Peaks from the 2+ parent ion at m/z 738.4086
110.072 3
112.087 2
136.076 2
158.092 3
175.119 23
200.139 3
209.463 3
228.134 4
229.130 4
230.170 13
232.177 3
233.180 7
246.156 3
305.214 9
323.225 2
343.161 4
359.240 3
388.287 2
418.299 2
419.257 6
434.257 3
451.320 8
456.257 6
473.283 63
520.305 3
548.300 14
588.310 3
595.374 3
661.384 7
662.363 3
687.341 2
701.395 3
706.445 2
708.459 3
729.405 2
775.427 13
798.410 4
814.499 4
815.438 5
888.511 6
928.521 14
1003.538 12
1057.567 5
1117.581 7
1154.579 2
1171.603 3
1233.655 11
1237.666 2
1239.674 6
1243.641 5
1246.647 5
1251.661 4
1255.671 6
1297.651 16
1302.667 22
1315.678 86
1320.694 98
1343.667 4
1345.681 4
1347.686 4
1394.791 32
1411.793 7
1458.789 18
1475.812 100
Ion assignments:
175.119 y1 +R
246.156 y2 +A
359.240 y3 +L
473.283 y4 +N
588.310 y5 +D
701.395 y6 +I
815.438 y7 +N
928.521 y8 +I
1057.567 y9 +E
419.257 b1 +(tmtpro)-N
548.300 b2 +E
661.384 b3 +I
775.427 b4 +N
888.511 b5 +I
1003.538 b6 +D
1117.581 b7 +N
158.092 y1-NH3
229.130 y2-NH3
456.257 y4-NH3
798.410 y7-NH3
520.305 a2
729.405 precursor-H2O 2+
1475.812 precursor
343.161 NID internal
112.087 imm(R-NH3)
305.214 whole tag
First choice: (tmtpro)-NEINIDNLAR
ID confidence: 99%
Modifications: a TMTpro tag on the N-terminus; Mass error: -2.6 ppm; Matched intensity: 44%; Backbone bonds with an ion: 9 of 9; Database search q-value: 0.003; Residues whose order the peaks leave open: none

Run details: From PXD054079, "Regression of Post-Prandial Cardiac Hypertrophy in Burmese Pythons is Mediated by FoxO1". The origin of the sample is Python bivittatus. The sample: material: heart ventricle tissue; mixed: pooled feeding timepoints (TMT multiplex). Protease: trypsin. Mass spectrometer: Q Exactive HF-X. Note that fragments of known charge are reported as if singly charged.